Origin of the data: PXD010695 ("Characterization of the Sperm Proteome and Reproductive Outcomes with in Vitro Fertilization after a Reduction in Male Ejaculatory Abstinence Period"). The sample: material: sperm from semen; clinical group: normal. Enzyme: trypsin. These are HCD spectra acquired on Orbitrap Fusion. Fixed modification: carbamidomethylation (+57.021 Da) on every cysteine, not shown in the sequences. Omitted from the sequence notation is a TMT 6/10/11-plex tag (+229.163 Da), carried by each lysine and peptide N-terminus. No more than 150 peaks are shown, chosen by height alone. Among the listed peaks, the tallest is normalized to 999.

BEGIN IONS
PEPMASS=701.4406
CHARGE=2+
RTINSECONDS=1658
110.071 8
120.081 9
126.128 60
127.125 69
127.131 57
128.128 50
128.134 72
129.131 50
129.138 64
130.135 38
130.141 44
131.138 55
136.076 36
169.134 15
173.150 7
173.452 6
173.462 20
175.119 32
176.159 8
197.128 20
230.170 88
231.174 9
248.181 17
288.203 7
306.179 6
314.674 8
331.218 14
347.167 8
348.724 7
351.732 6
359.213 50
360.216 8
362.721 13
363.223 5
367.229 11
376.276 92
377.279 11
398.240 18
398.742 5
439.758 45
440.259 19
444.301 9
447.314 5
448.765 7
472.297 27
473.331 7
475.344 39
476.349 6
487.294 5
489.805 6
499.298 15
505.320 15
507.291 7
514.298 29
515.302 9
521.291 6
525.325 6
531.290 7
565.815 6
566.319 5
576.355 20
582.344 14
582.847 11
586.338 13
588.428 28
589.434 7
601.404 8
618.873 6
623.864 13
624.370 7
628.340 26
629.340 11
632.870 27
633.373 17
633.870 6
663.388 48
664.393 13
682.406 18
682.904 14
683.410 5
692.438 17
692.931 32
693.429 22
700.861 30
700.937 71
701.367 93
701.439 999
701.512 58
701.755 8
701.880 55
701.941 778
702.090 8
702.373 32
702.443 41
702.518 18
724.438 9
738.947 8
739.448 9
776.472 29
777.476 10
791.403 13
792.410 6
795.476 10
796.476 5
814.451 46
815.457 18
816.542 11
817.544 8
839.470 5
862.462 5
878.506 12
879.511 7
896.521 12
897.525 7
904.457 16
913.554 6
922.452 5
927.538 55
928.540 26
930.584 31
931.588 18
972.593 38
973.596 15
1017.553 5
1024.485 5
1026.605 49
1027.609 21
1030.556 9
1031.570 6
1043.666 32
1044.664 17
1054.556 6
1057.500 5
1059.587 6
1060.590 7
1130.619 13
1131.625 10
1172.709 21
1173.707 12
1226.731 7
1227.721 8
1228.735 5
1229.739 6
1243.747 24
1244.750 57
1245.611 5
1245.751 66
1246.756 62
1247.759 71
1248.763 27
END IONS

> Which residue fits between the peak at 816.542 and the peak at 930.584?
The gap comes to 114.042. The residue that fits is asparagine (N), residue mass 114.043.

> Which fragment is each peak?
y1 (376.28); y2 (475.34); y3 (588.43); y5 (816.54); y6 (930.58); y7 (1043.67); b1 (359.21); b2 (472.30); b3 (586.34); b5 (814.45); b6 (927.54); b7 (1026.61); y6-NH3 (913.55); a1 (331.22); a2 (444.30); parent-H2O^2 (692.44); parent-NH3^2 (692.93); parent^2 (701.44); cleaved tag (230.17); tag reporter (126.13); tag reporter (127.13); tag reporter (127.13); tag reporter (128.13); tag reporter (128.13); tag reporter (129.13); tag reporter (129.14); tag reporter (130.14); tag reporter (130.14); tag reporter (131.14); cleaved tag M+1 (231.17); b1 M+1 (360.22); y1 M+1 (377.28); y2 M+1 (476.35); y3 M+1 (589.43); parent-NH3^2 M+1 (693.43); b5 M+1 (815.46); y5 M+1 (817.54); b6 M+1 (928.54); y6 M+1 (931.59); b7 M+1 (1027.61); y7 M+1 (1044.66)

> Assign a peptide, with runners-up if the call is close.
1. EINDLLVK 99%

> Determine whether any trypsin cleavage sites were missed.
It has none.

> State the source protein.
Basal body-orientation factor 1 (BBOF1, Q8ND07), residues 265 to 272.

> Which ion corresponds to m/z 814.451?
Assignment for m/z 814.451: b5, i.e. the first 5 residues (EINDL), charge 1+.

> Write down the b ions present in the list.
b1, b2, b3, b5, b6 and b7.